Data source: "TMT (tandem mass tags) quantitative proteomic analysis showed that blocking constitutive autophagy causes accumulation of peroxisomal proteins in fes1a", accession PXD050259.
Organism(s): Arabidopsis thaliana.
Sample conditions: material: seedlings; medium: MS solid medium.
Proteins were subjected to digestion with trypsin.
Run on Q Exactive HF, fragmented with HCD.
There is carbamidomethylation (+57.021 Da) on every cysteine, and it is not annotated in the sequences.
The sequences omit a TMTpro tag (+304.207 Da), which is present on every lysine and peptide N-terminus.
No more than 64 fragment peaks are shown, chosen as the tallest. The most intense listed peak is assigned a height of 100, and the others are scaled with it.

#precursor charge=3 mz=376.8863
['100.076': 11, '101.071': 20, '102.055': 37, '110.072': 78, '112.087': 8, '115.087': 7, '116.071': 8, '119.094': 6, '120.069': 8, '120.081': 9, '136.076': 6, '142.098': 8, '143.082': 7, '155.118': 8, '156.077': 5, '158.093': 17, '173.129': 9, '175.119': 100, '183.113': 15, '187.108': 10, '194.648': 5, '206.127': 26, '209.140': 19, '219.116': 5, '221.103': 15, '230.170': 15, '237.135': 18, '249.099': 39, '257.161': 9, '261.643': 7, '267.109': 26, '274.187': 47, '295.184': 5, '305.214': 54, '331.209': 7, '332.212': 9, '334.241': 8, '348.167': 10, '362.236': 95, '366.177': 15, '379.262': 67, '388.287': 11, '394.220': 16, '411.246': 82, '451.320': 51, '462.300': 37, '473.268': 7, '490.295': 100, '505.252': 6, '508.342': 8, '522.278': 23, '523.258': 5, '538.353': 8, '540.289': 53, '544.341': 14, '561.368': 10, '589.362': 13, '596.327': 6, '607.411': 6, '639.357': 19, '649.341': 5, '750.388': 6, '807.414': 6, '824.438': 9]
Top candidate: GQVEHVR - 0.99
PTMs: only the fixed ones
Chemical formula: C42[13C]7H82N14[15N]2O14
Theoretical neutral mass: 1127.6372 Da
Error: -0.1 ppm
Explained intensity: 73%
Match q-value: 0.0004
Neutral mass: 1127.637 Da
Stretches of unproven order: none
Assigned peaks: y1 175.119 | y2 274.187 | y3 411.246 | y3(2+) 206.127 | y4 540.289 | y5 639.357 | b1 362.236 | b2 490.295 | b3 589.362 | y1-NH3 158.093 | y2-NH3 257.161 | y3-NH3 394.220 | y4-H2O 522.278 | y4-NH3 523.258 | y4-H2O(2+) 261.643 | y6-NH3 750.388 | b2-NH3 473.268 | a1 334.241 | a2 462.300 | a3 561.368 | internal HV-CO 209.140 | internal HV 237.135 | internal EH-H2O 249.099 | internal EH 267.109 | internal VEH-H2O 348.167 | internal VEH 366.177 | imm Q 101.071 | imm E 102.055 | imm H 110.072 | imm R-NH3 112.087 | intact tag 305.214